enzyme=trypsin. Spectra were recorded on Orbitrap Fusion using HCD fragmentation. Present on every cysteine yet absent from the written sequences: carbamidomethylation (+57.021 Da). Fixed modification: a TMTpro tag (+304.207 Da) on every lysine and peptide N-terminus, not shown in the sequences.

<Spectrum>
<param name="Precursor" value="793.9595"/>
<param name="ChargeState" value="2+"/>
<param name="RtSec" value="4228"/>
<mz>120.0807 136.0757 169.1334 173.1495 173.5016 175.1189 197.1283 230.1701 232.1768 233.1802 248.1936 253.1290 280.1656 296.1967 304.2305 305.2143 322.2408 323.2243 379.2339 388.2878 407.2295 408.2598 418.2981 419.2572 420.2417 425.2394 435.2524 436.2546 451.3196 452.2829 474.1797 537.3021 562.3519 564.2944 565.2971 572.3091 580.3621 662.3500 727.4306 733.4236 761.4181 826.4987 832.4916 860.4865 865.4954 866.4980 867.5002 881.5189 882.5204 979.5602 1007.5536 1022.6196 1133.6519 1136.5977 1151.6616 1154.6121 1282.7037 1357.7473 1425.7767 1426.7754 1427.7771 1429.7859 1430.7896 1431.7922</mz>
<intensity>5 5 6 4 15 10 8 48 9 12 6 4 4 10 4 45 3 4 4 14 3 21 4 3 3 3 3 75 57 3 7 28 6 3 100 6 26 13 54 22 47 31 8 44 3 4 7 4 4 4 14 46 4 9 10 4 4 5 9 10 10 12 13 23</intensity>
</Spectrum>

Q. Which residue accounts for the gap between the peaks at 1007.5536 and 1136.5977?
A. The gap comes to 129.0441. The residue that fits is glutamate (E), residue mass 129.0426.

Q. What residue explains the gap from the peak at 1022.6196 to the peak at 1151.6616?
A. The step is 129.0420; glutamate (E) has residue mass 129.0426 and matches it.

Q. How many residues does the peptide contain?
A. It contains 8 residues.

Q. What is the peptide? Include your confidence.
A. MEPVVFEK, probability 99%

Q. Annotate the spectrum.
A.
immonium F: 120.08
internal-PV-CO: 169.13
internal-PV: 197.13
internal-PVV: 296.20
whole tag: 305.21
a1: 408.26
internal-EPVV: 425.24
b1: 436.25
y1: 451.32
a2: 537.30
y2-H2O: 562.35
b2: 565.30
internal-PVVFE: 572.31
y2: 580.36
b3: 662.35
y3: 727.43
a4: 733.42
b4: 761.42
y4: 826.50
a5: 832.49
b5: 860.49
a6: 979.56
b6: 1007.55
y6: 1022.62
y7-H2O: 1133.65
b7: 1136.60
y7: 1151.66